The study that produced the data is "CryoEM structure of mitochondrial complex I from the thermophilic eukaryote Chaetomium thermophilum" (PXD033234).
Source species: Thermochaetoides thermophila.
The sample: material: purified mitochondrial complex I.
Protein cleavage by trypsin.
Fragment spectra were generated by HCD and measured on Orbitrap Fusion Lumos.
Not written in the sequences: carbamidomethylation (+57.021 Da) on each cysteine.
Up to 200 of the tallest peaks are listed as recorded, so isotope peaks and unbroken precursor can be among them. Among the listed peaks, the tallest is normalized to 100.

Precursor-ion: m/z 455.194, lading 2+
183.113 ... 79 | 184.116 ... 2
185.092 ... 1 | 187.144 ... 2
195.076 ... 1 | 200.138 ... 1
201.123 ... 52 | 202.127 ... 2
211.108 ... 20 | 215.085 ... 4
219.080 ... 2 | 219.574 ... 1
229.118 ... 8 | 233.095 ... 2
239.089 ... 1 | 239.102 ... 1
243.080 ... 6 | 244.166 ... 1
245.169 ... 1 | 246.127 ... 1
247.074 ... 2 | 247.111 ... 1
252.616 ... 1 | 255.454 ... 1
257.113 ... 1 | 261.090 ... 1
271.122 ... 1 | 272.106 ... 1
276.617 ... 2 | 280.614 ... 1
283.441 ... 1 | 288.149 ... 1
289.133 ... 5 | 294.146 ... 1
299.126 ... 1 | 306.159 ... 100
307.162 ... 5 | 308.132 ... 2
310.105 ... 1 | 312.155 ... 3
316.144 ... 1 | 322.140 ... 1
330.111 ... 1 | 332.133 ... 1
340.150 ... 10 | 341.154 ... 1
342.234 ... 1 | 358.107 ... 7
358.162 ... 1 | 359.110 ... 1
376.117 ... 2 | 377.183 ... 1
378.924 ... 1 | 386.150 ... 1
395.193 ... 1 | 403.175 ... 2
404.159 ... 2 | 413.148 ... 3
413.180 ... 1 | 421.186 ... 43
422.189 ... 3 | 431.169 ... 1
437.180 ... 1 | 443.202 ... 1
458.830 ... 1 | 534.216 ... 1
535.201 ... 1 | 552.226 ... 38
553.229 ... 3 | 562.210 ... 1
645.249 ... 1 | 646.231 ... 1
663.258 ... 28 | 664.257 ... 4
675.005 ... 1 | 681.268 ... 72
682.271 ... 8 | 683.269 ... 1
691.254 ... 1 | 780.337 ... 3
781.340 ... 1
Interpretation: EVEMDMR
P(correct): 99%
Other contenders: none
Mods: none
Bonds covered: 5 of 6
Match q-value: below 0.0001
Protein's organism: Chaetomium thermophilum
Measured neutral mass: 908.373 Da
Assignments: 201.123 [a2], 202.127 [a2 iso1], 211.108 [b2-18], 219.080 [MD-28 internal], 229.118 [b2], 233.095 [EM-28 internal], 243.080 [EM-18 internal], 247.074 [MD internal], 261.090 [EM internal], 276.617 [y4(2+)], 288.149 [y2-18], 289.133 [y2-17], 306.159 [y2], 307.162 [y2 iso1], 332.133 [y5-18(2+)], 340.150 [b3-18], 341.154 [b3-18 iso1], 358.107 [EMD-18 internal], 358.162 [b3], 359.110 [EMD-18 internal iso1], 376.117 [EMD internal], 403.175 [y3-18], 404.159 [y3-17], 421.186 [y3], 422.189 [y3 iso1], 534.216 [y4-18], 535.201 [y4-17], 552.226 [y4], 553.229 [y4 iso1], 663.258 [y5-18], 664.257 [y5-18 iso1], 681.268 [y5], 682.271 [y5 iso1], 683.269 [y5 iso2], 780.337 [y6], 781.340 [y6 iso1]